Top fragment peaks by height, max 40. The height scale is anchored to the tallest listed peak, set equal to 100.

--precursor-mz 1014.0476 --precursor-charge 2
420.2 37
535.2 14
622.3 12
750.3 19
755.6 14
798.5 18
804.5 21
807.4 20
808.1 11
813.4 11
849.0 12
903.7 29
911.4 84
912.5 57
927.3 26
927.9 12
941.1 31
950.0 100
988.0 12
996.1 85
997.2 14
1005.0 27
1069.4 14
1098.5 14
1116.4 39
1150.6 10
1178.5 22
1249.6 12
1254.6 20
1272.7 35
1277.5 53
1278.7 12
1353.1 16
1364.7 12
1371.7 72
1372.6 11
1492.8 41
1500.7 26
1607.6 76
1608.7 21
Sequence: VGQEIEVRPGIVSKDSEGK
Reliability: confident
PTMs: none
Error: +5.5 ppm
Cleavages seen: 11 of 18
Protein match: Eukaryotic translation initiation factor 2 subunit 3 (EIF2S3, P41091)
Location: 290-308
Observed mass: 2026.081 Da
Annotation:
420.2 37 y4
535.2 14 y5
622.3 12 ?
750.3 19 y7
755.6 14 ?
798.5 18 y15-H2O 2+
804.5 21 b15 2+
807.4 20 y15 2+
808.1 11 ?
813.4 11 ?
849.0 12 ?
903.7 29 ?
911.4 84 b8
912.5 57 b8 M+1
927.3 26 ?
927.9 12 ?
941.1 31 b18 2+
950.0 100 ?
988.0 12 ?
996.1 85 ?
997.2 14 ?
1005.0 27 precursor-H2O 2+
1069.4 14 ?
1098.5 14 y11-H2O
1116.4 39 y11
1150.6 10 a11
1178.5 22 b11
1249.6 12 a12
1254.6 20 y12-H2O
1272.7 35 y12
1277.5 53 b12
1278.7 12 b12 M+1
1353.1 16 ?
1364.7 12 b13
1371.7 72 y13
1372.6 11 y13 M+1
1492.8 41 b14
1500.7 26 y14
1607.6 76 b15
1608.7 21 b15 M+1

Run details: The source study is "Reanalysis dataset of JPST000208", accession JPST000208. Sample source (organism): Homo sapiens. Sample conditions: material: cultured cells; health: colorectal cancer; mixed cell lines: SW480 (non-metastatic) and SW620 (metastatic). Proteins were cut into peptides with trypsin. Which instrument? LTQ Orbitrap Velos. Fragment masses are of low resolution, good to about 0.5 m/z.